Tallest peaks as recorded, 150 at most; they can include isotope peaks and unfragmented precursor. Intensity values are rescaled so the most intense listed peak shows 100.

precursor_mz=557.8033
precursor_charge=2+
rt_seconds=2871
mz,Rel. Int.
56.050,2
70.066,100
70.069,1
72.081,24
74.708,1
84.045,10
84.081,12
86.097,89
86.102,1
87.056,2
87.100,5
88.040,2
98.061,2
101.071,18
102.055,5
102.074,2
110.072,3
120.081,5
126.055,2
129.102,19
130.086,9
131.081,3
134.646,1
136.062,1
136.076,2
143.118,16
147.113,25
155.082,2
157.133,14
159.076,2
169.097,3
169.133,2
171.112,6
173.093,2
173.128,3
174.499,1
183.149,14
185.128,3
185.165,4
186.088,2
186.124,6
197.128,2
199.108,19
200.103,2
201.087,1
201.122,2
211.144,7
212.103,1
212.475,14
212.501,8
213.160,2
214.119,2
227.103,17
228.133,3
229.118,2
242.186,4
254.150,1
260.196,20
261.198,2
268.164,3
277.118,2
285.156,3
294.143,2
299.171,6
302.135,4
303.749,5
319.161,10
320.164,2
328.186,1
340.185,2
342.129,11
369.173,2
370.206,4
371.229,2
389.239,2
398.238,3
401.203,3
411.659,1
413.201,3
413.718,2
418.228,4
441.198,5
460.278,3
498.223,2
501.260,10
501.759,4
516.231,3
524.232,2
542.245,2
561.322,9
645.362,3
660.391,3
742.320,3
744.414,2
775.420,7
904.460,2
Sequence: LPEDVTAEIK
Estimated confidence: 0.99
Next best: none
Modifications: none
Molecular formula: C49H83N11O18
Calculated mass: 1113.5918 Da
Precursor mass error: +0.3 ppm
Matched intensity: 69%
Bonds covered: 9 of 9
Taxon: Fructobacillus tropaeoli
Precursor neutral mass: 1113.592 Da
Stretches of unproven order: none
Fragment assignments: 147.113: y1; 260.196: y2; 389.239: y3; 460.278: y4; 561.322: y5; 660.391: y6; 775.420: y7; 904.460: y8; 501.260: y9^2+; 211.144: b2; 340.185: b3; 129.102: y1-H2O; 130.086: y1-NH3; 242.186: y2-H2O; 371.229: y3-H2O; 183.149: a2; 155.082: internal-TA-H2O; 173.093: internal-TA; 173.128: internal-VT-CO; 199.108: internal-PE-CO; 201.087: internal-AE; 201.122: internal-VT; 227.103: internal-PE; 302.135: internal-TAE; 342.129: internal-PED; 401.203: internal-VTAE; 441.198: internal-PEDV; 542.245: internal-PEDVT; 70.066: imm. P; 72.081: imm. V; 84.045: imm. E-H2O; 84.081: imm. K-NH3; 86.097: imm. L/I; 88.040: imm. D; 102.055: imm. E; 87.100: imm. L/I M+1; 261.198: y2 M+1; 501.759: y9^2+ M+1

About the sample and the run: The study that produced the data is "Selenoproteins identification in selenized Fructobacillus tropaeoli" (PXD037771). Taxon: Fructobacillus tropaeoli. Recorded for this sample: strain: CRL 2034; material: cell-free extract; medium: MRSf; time: 24 h growth; extract: size-exclusion chromatography selenium peak fraction, trypsin digest. Protease: trypsin. The peptide ions were fragmented by HCD; the mass spectrometer was Q Exactive HF.